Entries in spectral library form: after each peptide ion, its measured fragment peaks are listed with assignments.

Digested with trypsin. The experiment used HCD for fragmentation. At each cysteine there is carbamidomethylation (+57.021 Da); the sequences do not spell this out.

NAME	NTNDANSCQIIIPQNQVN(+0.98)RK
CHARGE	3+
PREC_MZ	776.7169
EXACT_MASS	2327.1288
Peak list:
152.091(2)
163.060(2)
165.093(2)
166.002(2)
168.065(2)
171.076(5)
174.991(2)
186.076(3)
188.102(9) [a2]
198.086(2) [b2-H2O]
204.086(13)
215.969(2)
216.098(10) [b2]
226.118(3)
227.736(100)
227.752(42)
227.761(3)
230.078(2)
258.681(2)
303.214(5) [y2]
337.182(2)
355.867(2)
418.240(6) [y3]
428.140(2) [b4-NH3]
492.764(16) [y8²⁺]
516.207(2) [b5]
549.302(3) [y9²⁺]
549.808(3) [y9²⁺ iso1]
603.254(2)
614.612(3)
631.318(2)
682.310(2)
739.034(3)
759.406(2) [y6]
765.368(5)
770.379(2)
770.710(10) [precursor-H2O³⁺]
811.556(2)
849.950(3) [y14²⁺]
850.448(4) [y14²⁺ iso1]
856.426(5)
864.470(3)
906.973(4) [y15²⁺]
942.491(5) [y16²⁺]
984.518(23) [y8]
1000.009(5) [y17²⁺]
1057.023(12) [y18²⁺]
1097.607(7) [y9]
1113.042(4)
1210.694(5) [y10]
1619.474(2)
Reliability: probable